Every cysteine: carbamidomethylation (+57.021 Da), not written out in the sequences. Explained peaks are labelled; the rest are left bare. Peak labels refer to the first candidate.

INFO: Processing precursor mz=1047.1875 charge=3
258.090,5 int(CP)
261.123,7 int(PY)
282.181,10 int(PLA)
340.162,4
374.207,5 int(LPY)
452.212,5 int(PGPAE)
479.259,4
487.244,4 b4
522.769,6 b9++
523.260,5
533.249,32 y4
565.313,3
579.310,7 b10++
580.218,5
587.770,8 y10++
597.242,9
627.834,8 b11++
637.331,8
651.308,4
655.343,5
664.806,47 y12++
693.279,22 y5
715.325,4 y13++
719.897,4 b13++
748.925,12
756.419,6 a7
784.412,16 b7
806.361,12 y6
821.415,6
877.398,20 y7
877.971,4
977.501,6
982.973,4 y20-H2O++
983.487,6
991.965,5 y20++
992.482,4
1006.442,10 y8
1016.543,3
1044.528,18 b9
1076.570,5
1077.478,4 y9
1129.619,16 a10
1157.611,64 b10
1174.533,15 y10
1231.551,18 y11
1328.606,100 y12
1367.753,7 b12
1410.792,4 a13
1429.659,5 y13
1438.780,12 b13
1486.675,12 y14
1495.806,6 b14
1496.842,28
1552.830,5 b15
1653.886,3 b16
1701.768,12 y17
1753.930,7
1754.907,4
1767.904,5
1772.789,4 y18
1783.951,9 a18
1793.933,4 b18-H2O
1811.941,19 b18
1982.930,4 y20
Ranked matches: {"ICGRPSLPYLPLAGGTGTPGPAEALCPTCR": "99%"}
Calculated monoisotopic mass: 3138.5413 Da | Mass error: -0.2 ppm | Share of listed intensity explained: 81% | Backbone bonds with an ion: 20 of 29 | Precursor neutral mass: 3138.541 Da

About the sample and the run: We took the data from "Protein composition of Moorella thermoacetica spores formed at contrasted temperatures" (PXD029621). The biological material was derived from Moorella thermoacetica ATCC 39073. Sample conditions: strain: ATCC 39073; material: spores; treatment: sporulation at 55 °C; medium: meat liver agar; extract: total spore protein extract. Enzymatic digestion was performed using trypsin. Instrument: Exactive Plus (fragmentation by HCD).